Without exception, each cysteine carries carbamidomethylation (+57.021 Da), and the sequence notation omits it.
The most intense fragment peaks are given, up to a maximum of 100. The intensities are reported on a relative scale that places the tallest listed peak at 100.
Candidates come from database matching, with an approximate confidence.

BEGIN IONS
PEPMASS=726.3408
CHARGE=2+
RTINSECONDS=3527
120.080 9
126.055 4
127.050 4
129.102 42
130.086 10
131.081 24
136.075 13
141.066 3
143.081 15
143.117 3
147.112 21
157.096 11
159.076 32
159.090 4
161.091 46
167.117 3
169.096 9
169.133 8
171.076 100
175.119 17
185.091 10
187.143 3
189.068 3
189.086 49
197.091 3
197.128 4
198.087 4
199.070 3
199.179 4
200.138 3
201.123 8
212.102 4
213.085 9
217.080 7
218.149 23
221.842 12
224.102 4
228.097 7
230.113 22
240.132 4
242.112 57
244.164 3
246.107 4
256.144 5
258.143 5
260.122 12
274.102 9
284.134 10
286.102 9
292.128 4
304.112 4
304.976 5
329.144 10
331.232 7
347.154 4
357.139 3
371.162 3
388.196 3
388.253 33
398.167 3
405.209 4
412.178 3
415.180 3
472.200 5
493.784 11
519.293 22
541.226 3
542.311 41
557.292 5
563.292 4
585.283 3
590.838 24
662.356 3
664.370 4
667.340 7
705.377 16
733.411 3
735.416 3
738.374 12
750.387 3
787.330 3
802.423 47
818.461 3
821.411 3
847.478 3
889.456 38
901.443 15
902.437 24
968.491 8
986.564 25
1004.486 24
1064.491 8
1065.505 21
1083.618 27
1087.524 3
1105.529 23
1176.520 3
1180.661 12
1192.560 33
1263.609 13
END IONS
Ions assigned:
mz,ion
147.112,y1
218.149,y2
331.232,y3
388.253,y4
519.293,y5
705.377,y6
802.423,y7
889.456,y8
1004.486,y9
1105.529,y10
1192.560,y11
1263.609,y12
189.086,b2
260.122,b3
347.154,b4
129.102,y1-H2O
130.086,y1-NH3
200.138,y2-H2O
201.123,y2-NH3
1087.524,y10-H2O
171.076,b2-H2O
242.112,b3-H2O
329.144,b4-H2O
161.091,a2
131.081,int. SA-CO
141.066,int. SA-H2O
157.096,int. SP-CO
159.076,int. SA
185.091,int. SP
189.068,int. MG
199.070,int. TD-H2O
217.080,int. TD
228.097,int. SAS-H2O
246.107,int. SAS
286.102,int. STD-H2O
304.112,int. STD
415.180,int. PWM
472.200,int. PWMG
585.283,int. PWMGL
159.090,imm(W)
Proposed peptide: TSASTDSPWMGLAK (very high, 99%)
PTMs: none; Theoretical neutral mass: 1450.6762 Da; Mass error: -6.3 ppm; Matched intensity: 61%; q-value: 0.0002; Neutral mass: 1450.667 Da; Order not fixed by the main ion series: T1-S2

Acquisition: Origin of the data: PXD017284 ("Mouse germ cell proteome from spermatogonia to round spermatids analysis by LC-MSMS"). Taxon: Mus musculus. Recorded for this sample: material: male germ cells; fraction: fraction 3. Enzyme: trypsin. The fragmentation method was HCD, and the measurements were made on Q Exactive HF.